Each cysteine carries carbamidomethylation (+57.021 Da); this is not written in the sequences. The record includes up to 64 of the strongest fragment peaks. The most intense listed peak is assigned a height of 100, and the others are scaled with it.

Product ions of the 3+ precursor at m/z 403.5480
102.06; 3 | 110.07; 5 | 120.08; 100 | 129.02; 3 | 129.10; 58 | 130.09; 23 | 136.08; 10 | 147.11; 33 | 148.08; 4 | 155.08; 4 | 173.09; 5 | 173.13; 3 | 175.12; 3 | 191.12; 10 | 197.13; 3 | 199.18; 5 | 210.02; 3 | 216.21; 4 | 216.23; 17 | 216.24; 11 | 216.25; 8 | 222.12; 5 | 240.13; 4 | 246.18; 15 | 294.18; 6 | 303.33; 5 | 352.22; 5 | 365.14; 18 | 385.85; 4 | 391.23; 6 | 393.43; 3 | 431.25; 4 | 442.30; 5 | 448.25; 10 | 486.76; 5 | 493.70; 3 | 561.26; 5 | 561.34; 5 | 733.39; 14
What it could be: {"FAEKGDLGPFK": "99%"}
PTMs: none
Chemical formula: C57H85N13O16
Fragment matches: 102.06 -> Imm-E, 120.08 -> Imm-F, 129.10 -> y1-H2O+, 130.09 -> y1-NH3+, 147.11 -> y1+, 155.08 -> internal GP, 191.12 -> a2+, 294.18 -> y2+, 391.23 -> y3+, 431.25 -> y8++, 448.25 -> y4+, 486.76 -> y9-H2O++, 561.34 -> y5+, 733.39 -> y7+

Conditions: The origin of the sample is Nautilia sp. PV-1. Sample details: strain: PV-1; material: cells; genome: NZ_CP026530. Protein digestion was performed with trypsin. MS used: Q Exactive HF.